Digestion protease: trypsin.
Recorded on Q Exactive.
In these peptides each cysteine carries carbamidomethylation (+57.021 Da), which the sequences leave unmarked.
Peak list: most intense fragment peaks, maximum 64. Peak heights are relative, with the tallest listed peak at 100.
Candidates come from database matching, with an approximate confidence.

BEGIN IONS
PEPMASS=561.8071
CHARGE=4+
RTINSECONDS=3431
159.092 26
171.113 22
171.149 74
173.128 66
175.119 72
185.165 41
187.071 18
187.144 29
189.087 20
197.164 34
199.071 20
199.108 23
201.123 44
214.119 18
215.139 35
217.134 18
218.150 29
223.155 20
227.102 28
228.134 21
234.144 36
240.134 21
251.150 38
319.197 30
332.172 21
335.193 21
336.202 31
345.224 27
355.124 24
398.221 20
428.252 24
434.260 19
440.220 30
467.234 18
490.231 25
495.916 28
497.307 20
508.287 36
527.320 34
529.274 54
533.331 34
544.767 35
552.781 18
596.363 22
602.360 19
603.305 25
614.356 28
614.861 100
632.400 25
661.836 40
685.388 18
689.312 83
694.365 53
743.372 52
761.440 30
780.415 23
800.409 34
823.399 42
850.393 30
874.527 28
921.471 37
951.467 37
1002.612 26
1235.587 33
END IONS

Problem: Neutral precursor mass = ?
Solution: Mass (neutral) 2243.199 Da, computed as (m/z − 1.00728) × 4.

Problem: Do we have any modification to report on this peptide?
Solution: No, there is none to report.

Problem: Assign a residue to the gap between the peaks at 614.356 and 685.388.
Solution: Gap of 71.032 observed, consistent with residue mass 71.037 for alanine (A).

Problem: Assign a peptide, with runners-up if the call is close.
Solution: KLGEVSADTDPEKLEVTLTAK
Est. probability: 0.99
Not ruled out: none close

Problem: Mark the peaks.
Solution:
201.123,y2-NH3
218.150,y2
319.197,y3
428.252,b4
527.320,b5
533.331,y5
614.356,b6
614.861,y11^2
632.400,y6
685.388,b7
761.440,y7
780.415,y14^2
800.409,b8
874.527,y8
1002.612,y9

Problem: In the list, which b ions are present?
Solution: b4, b5, b6, b7 and b8.

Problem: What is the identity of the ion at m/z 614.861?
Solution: m/z 614.861 is labelled y11^2, which refers to the last 11 residues (PEKLEVTLTAK), charge 2+.